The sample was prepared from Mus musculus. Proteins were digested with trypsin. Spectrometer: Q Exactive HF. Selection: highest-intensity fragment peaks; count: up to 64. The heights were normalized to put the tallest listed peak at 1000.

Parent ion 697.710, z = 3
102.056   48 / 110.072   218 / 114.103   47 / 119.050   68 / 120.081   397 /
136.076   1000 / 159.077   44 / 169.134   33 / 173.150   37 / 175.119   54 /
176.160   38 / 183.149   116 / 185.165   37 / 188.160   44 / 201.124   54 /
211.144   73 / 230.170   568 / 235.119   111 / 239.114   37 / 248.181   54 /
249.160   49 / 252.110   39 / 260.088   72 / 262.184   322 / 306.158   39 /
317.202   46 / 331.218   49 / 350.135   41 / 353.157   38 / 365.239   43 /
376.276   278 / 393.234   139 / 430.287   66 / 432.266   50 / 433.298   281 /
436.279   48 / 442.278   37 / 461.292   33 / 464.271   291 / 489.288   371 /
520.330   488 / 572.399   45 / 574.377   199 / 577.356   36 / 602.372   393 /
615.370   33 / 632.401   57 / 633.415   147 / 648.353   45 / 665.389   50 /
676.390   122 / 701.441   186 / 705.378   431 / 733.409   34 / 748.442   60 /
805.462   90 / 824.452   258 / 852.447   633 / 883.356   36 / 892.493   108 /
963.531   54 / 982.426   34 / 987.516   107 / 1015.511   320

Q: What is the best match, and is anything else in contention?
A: (tmt)-YAPSGFYIASGDISGK(tmt)
Estimated probability: 99%

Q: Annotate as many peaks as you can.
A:
376.276: y1 +K(tmt)
433.298: y2 +G
520.330: y3 +S
633.415: y4 +I
748.442: y5 +D
805.462: y6 +G
892.493: y7 +S
963.531: y8 +A
393.234: b1 +(tmt)-Y
464.271: b2 +A
648.353: b4 +PS
705.378: b5 +G
852.447: b6 +F
1015.511: b7 +Y
365.239: a1
436.279: a2
824.452: a6
987.516: a7
159.077: int. AS
201.124: int. IS
260.088: int. SGD
120.081: imm F
136.076: imm Y
230.170: intact tag

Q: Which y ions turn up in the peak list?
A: y1, y2, y3, y4, y5, y6, y7 and y8.

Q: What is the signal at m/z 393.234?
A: You are looking at b1 at m/z 393.234, which corresponds to the first residue (Y), charge 1+.

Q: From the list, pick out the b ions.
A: b1, b2, b4, b5, b6 and b7.